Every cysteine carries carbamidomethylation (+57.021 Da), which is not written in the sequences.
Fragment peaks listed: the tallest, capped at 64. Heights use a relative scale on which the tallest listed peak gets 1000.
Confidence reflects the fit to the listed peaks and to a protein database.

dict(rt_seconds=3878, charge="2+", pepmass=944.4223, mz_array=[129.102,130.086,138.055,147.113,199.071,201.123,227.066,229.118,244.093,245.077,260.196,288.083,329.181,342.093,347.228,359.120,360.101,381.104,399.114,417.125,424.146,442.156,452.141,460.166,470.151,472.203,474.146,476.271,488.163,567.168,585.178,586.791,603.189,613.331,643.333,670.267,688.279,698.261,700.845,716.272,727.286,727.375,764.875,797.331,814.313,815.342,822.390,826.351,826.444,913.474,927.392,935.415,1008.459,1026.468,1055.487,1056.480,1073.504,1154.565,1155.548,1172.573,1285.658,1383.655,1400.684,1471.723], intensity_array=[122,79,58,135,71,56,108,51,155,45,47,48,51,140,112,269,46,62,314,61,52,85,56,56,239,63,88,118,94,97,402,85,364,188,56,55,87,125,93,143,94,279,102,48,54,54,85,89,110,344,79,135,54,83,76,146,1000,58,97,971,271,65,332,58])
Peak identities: 147.113: y1 +K | 260.196: y2 +L | 347.228: y3 +S | 476.271: y4 +E | 613.331: y5 +H | 727.375: y6 +N | 826.444: y7 +V | 913.474: y8 +S | 1073.504: y9 +C | 1172.573: y10 +V | 586.791: y10²⁺ | 1285.658: y11 +I | 643.333: y11²⁺ | 1400.684: y12 +D | 700.845: y12²⁺ | 1471.723: y13 +A | 764.875: y14²⁺ +G | 822.390: y15²⁺ +D | 245.077: b2 +ED | 360.101: b3 +D | 417.125: b4 +G | 488.163: b5 +A | 603.189: b6 +D | 716.272: b7 +I | 815.342: b8 +V | 129.102: y1-H2O | 130.086: y1-NH3 | 1055.487: y9-H2O | 1056.480: y9-NH3 | 1154.565: y10-H2O | 1155.548: y10-NH3 | 1383.655: y12-NH3 | 227.066: b2-H2O | 342.093: b3-H2O | 399.114: b4-H2O | 470.151: b5-H2O | 585.178: b6-H2O | 698.261: b7-H2O | 797.331: b8-H2O | 460.166: a5 | 688.279: a7 | 935.415: parent-H2O²⁺ | 201.123: int. SL | 229.118: int. DI | 244.093: int. DGA | 288.083: int. DDG | 359.120: int. DDGA
Candidate sequences:
* EDDGADIVCSVNHESLK: 0.99
Modifications: only the fixed ones; Theoretical neutral mass: 1886.8316 Da; Matched intensity: 87%; Backbone bonds with an ion: 15 of 16; Source protein: Cell adhesion molecule 3 (CADM3, A0A3Q1M7P7); Protein positions: 238-254; Neutral mass: 1886.830 Da; Residues the ladder does not order: E1-D2

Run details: Organism(s): Bos taurus. The sample: material: rod outer segment membranes. Digestion: trypsin. MS/MS on Orbitrap Exploris 480, fragmentation by HCD.